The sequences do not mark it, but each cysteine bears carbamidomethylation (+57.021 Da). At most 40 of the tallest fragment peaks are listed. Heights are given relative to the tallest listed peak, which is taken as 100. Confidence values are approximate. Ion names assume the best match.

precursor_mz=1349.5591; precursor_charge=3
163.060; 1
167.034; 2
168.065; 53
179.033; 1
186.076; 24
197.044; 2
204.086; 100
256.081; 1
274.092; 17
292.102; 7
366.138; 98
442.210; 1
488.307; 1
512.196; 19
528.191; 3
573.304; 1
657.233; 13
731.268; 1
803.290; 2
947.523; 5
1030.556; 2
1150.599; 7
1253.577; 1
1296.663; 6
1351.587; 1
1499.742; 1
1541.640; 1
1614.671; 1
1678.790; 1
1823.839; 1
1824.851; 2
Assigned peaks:
mz,ion
488.307,y4
573.304,b5
442.210,b4-H2O
168.065,ox HexNAc-2H2O
186.076,ox HexNAc-H2O
204.086,ox HexNAc
274.092,ox NeuAc-H2O
292.102,ox NeuAc
366.138,ox HexHexNAc
512.196,ox HexHexNAcFuc
528.191,ox Hex2HexNAc
657.233,ox HexHexNAcNeuAc
947.523,Y0
1150.599,Y1
1296.663,Y1+Fuc
1499.742,Y2+Fuc
Best candidate: NMTLLVEK with an N-glycan of about 3098 Da, composition not settled, taking the precursor as the M+1 isotope peak
Confidence: 0.90
Also possible: none
Neutral mass: 4045.655 Da

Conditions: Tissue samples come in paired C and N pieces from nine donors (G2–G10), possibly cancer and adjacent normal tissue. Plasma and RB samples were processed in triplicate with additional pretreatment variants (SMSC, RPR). Proteins were proteolysed with trypsin. Peptide fragmentation: HCD.